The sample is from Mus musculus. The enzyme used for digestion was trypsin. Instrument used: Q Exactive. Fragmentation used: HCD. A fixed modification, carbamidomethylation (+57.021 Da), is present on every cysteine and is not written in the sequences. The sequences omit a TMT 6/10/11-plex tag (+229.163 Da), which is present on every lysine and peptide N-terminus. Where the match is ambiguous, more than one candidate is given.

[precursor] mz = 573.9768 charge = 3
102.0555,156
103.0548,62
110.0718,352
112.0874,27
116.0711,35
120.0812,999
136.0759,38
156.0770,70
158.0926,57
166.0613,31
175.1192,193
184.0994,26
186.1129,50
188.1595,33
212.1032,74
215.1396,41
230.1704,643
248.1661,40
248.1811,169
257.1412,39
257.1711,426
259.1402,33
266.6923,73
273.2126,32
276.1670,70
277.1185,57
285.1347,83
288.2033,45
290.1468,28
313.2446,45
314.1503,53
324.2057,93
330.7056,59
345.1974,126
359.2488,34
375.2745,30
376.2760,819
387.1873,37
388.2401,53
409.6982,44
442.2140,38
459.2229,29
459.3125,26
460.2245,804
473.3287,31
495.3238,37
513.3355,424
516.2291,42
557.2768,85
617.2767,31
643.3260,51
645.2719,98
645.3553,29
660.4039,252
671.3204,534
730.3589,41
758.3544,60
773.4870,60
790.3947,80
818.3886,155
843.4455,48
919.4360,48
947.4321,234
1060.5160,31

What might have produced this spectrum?
1. DDPNFEIFHK (prob. 99%)

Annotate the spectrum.
102.06	immonium E
110.07	immonium H
120.08	immonium F
212.10	int PN
230.17	intact tag
257.14	int FH-CO
257.17	y2++
277.12	int FE
285.13	int FH
330.71	y3++
345.20	b1+
359.25	y1-NH3+
376.28	y1+
442.21	b2-H2O+
460.22	b2+
495.32	y2-H2O+
513.34	y2+
557.28	b3+
643.33	a4+
660.40	y3+
671.32	b4+
773.49	y4+
790.39	a5+
818.39	b5+
919.44	a6+
947.43	b6+
1060.52	b7+

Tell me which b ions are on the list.
b1, b2, b3, b4, b5, b6 and b7.